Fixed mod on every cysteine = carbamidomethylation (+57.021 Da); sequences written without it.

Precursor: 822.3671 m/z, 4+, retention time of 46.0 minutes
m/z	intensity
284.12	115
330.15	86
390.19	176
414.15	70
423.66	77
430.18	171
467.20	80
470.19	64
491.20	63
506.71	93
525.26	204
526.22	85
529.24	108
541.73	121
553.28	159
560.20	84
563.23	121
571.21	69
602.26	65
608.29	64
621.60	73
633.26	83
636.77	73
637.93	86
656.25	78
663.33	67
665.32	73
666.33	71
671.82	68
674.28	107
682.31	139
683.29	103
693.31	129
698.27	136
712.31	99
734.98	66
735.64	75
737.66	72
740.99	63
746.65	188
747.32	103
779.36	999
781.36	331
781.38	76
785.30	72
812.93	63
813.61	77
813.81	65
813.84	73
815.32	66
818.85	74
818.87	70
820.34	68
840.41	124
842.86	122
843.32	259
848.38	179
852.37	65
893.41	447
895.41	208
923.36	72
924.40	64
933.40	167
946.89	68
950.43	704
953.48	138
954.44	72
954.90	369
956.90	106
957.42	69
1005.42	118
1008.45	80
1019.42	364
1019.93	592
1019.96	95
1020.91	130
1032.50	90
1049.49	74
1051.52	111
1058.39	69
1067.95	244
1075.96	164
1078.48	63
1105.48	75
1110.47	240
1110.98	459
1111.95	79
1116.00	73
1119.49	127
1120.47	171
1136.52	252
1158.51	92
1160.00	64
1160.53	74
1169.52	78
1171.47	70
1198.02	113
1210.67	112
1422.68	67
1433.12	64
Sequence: LHCNSACLTNTIHCPEELSVGNPEGAFMK
Estimated probability: 0.99
Modifications: only the fixed ones
Molecular formula: C137H216N40O46S4
Calculated mass: 3285.4675 Da
Error: -8.6 ppm
Precursor neutral mass: 3285.439 Da
Peak labels:
553.28: y5
682.31: y6
779.36: y7
390.19: y7^2+
893.41: y8
950.43: y9
1049.49: y10
525.26: y10^2+
1136.52: y11
683.29: b6
843.32: b7
529.24: b9^2+
1171.47: b10
636.77: b11^2+
693.31: b12^2+
954.90: b16^2+
1019.42: b17^2+
1075.96: b18^2+
1119.49: b19^2+
746.65: b19^3+
933.40: y9-NH3
467.20: y9-NH3^2+
470.19: b8-NH3^2+
1110.47: b19-H2O^2+
1110.98: b19-NH3^2+
1160.00: b20-H2O^2+
815.32: a7
284.12: int(PEG)
633.26: int(PEGAFM)
1019.93: b17^2+ isotope

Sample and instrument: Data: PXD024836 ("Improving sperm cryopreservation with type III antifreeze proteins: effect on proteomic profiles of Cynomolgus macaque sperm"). Experimental condition: organism: Macaca fascicularis; material: sperm. Digestion of the proteins employed trypsin. Run on timsTOF Pro.